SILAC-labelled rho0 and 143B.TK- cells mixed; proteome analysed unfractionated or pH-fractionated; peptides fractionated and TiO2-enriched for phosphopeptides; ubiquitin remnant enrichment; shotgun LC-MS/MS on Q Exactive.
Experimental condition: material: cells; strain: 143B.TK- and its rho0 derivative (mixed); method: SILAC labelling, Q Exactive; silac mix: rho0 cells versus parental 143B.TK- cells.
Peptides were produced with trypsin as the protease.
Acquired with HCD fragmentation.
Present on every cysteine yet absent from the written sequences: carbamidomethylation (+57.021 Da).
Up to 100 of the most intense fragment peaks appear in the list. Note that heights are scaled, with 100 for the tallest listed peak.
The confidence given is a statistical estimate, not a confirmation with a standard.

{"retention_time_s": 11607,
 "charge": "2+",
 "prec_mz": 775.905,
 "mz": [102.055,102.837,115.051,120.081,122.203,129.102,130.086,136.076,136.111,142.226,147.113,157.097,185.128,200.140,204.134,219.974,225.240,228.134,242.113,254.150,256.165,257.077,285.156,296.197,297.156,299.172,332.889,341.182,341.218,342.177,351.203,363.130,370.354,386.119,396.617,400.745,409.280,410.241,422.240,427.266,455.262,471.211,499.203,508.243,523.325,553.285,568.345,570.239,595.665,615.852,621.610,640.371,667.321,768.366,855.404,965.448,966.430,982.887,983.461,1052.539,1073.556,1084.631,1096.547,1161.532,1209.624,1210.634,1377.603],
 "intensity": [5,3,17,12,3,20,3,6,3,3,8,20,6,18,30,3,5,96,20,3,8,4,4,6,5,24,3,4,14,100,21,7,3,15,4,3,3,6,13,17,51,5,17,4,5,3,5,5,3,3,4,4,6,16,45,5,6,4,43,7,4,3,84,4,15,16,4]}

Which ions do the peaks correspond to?
147.113 [y1], 204.134 [y2], 351.203 [y3], 422.240 [y4], 553.285 [y5], 667.321 [y6], 768.366 [y7], 855.404 [y8], 983.461 [y9], 1096.547 [y10], 1209.624 [y11], 115.051 [b1], 228.134 [b2], 342.177 [b3], 455.262 [b4], 568.345 [b5], 129.102 [y1-H2O], 130.086 [y1-NH3], 965.448 [y9-H2O], 966.430 [y9-NH3], 200.140 [a2], 427.266 [a4], 341.218 [int LNI], 120.081 [immonium F], 1210.634 [y11 iso1]

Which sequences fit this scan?
1) [Carbamyl]-ALNILQSTNMAFGK [firm]

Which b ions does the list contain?
b1, b2, b3, b4 and b5.

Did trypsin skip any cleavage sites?
Zero missed sites.

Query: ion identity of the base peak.
For m/z 342.177, the assignment is b3: the first 3 residues (ALN), charge 1+.

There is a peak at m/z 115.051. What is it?
At m/z 115.051 the ion is b1, which denotes the first residue (A), charge 1+.